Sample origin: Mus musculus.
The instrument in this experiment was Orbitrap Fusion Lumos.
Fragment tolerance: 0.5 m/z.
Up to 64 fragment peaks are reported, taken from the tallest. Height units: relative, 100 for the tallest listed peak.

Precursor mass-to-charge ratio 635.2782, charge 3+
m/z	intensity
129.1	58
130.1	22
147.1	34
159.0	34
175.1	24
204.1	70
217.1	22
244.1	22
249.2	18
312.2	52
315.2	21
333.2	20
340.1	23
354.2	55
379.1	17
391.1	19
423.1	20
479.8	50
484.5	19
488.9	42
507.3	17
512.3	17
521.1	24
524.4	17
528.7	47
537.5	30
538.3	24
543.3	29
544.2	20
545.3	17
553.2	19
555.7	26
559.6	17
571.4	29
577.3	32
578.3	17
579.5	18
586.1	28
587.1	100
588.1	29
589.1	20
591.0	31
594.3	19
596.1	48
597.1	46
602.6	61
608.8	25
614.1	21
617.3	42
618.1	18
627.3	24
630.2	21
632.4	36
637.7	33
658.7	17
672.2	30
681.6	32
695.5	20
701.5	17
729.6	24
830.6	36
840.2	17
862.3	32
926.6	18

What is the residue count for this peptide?
18 residues long.

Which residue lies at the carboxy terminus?
Residue: lysine (K).

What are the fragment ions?
129.1 y1-H2O, 147.1 y1, 204.1 y2, 315.2 y3-H2O, 333.2 y3, 354.2 b4-H3PO4, 484.5 y9²⁺, 488.9 b10-H3PO4²⁺, 543.3 y5, 553.2 b11-H3PO4²⁺, 614.1 y12²⁺, 630.2 y6, 632.4 b13-H3PO4²⁺, 637.7 b12²⁺, 681.6 b13²⁺, 701.5 y7, 830.6 y8 or b17-H3PO4²⁺

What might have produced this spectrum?
ARGS(ph)PEDGSHEASPLEGK
How sure: 90%
Not ruled out: ARGSPEDGS(ph)HEASPLEGK (5%)

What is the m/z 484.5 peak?
Assignment for m/z 484.5: y9²⁺, i.e. the last 9 residues (HEASPLEGK), charge 2+.

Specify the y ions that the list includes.
y1, y2, y3, y5, y6, y7, y9 and y12.